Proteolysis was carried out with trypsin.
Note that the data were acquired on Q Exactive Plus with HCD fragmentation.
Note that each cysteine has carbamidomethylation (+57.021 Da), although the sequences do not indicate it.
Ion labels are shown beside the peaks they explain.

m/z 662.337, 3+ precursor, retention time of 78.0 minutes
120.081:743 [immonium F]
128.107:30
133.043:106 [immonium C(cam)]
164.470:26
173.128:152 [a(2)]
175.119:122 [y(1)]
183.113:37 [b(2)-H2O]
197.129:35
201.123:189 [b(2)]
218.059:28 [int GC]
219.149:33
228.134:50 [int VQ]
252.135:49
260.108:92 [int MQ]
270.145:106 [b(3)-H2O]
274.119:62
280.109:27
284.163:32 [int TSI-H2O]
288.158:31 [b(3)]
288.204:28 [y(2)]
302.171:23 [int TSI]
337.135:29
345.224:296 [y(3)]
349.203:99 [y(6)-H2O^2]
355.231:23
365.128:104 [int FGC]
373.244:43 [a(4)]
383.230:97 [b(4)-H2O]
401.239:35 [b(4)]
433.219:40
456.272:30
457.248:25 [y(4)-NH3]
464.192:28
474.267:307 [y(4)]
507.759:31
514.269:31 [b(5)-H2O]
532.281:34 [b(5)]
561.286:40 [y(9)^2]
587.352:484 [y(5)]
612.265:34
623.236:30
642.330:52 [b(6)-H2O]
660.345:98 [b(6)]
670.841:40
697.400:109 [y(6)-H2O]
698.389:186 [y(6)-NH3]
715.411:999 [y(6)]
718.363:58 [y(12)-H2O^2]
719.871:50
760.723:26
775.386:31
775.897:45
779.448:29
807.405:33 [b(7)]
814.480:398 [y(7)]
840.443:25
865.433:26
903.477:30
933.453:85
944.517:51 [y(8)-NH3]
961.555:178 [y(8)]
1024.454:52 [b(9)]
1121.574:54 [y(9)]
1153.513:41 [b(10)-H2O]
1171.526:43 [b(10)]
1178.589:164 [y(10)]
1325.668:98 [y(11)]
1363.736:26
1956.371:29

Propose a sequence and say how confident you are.
VTSIMQFGCFVQLEGLR
ID confidence: 99%

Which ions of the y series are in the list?
y1, y2, y3, y4, y5, y6, y7, y8, y9, y10 and y11.

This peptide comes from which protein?
ATP-dependent RNA helicase DHX8 (DHX8, Q14562), residues 272 to 288.